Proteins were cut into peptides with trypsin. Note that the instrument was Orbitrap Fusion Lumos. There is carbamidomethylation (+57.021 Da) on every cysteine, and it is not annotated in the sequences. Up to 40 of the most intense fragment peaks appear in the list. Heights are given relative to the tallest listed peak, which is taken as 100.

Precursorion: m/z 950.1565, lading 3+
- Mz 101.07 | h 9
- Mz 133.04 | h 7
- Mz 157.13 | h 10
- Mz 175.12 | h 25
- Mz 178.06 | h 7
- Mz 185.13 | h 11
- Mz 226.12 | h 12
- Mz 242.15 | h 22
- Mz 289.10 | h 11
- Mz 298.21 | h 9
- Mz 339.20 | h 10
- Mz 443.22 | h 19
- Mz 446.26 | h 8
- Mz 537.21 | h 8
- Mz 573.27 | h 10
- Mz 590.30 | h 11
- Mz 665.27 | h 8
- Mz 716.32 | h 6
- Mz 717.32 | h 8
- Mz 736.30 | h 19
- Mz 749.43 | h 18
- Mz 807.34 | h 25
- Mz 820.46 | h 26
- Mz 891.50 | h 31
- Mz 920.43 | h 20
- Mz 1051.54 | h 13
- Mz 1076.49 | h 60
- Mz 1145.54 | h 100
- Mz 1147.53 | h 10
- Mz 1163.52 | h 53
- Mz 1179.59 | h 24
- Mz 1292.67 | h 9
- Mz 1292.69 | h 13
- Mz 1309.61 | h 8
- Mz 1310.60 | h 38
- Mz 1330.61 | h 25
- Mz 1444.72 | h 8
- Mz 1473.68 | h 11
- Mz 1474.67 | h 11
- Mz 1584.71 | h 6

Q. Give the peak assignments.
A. 1145.54: y10; 891.50: b9; 820.46: b8; 1330.61: y12; 807.34: y7; 175.12: y1; 1179.59: b11; 242.15: QL internal; 920.43: y8; 736.30: y6; 749.43: b7; 1051.54: b10; 226.12: QP internal; 289.10: CQ internal; 590.30: b11(2+); 185.13: LA internal; 573.27: y10(2+); 339.20: PQL internal; 157.13: LA-CO internal; 1292.67: b12; 101.07: immonium Q; 537.21: y4; 446.26: b9(2+); 665.27: y5; 133.04: immonium C(cam)

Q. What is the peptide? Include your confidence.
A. TVLHANLAACQLLLGQPQLAAQSCDR (high)

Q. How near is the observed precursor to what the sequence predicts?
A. The deviation from the calculated m/z of 950.1567 is -0.2 ppm.

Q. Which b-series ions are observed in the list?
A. b7, b8, b9, b10, b11 and b12.

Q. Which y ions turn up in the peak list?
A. y1, y4, y5, y6, y7, y8, y10 and y12.

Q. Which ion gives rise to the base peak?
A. Peak at m/z 1145.54, assigned y10: the last 10 residues (PQLAAQSCDR), charge 1+.